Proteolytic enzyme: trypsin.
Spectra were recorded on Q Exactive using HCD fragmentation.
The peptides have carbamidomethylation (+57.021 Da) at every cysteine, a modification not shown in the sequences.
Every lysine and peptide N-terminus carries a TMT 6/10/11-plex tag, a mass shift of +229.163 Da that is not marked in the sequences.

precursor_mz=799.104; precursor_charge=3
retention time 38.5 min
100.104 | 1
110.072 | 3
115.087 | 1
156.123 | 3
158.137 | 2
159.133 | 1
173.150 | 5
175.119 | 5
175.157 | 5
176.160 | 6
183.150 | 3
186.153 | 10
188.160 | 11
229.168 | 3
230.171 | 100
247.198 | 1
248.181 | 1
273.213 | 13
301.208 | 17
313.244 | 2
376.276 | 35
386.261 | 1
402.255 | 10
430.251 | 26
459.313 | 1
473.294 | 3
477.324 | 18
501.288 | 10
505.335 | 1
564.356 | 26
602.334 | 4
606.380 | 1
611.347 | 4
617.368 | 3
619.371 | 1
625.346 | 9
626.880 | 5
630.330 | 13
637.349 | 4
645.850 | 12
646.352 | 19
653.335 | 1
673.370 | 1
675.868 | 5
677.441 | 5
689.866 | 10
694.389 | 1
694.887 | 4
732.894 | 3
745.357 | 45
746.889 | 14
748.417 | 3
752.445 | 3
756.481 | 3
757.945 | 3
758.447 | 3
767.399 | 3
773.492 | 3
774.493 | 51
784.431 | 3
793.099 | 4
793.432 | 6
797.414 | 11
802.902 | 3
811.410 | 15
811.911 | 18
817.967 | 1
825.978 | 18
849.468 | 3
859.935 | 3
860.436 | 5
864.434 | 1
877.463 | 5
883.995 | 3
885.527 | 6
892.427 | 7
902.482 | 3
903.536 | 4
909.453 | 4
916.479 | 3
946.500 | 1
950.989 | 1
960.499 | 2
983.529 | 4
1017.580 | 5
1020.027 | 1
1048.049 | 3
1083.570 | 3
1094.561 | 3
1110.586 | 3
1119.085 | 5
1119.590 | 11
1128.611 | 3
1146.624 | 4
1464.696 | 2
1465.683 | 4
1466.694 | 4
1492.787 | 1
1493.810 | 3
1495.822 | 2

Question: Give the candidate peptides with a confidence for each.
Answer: EAEWFKENEPLSTK - high, 85% / other - very low, 15%

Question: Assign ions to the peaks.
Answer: 230.17: whole tag, 376.28: y1, 402.26: a2, 430.25: b2, 459.31: y2-H2O, 477.32: y2, 505.34: internal FK, 564.36: y3, 625.35: b6^2, 677.44: y4, 746.89: b8^2, 748.42: internal FKEN, 752.45: y9^2, 756.48: y5-H2O, 774.49: y5, 793.10: precursor-H2O^3, 793.43: precursor-NH3^3, 802.90: b9-NH3^2, 811.41: b9^2, 811.91: b9^2 M+1, 825.98: y10^2, 859.94: b10^2, 860.44: b10^2 M+1, 885.53: y6-H2O, 903.54: y6, 916.48: b11^2, 950.99: b12-H2O^2, 983.53: y12^2, 1017.58: y7, 1128.61: y8-H2O, 1146.62: y8, 1492.79: b8

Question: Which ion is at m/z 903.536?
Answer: The peak at m/z 903.536 comes from y6, that is, the last 6 residues (EPLSTK), charge 1+.

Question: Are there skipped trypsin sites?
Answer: Yes: after K6 (1 in all).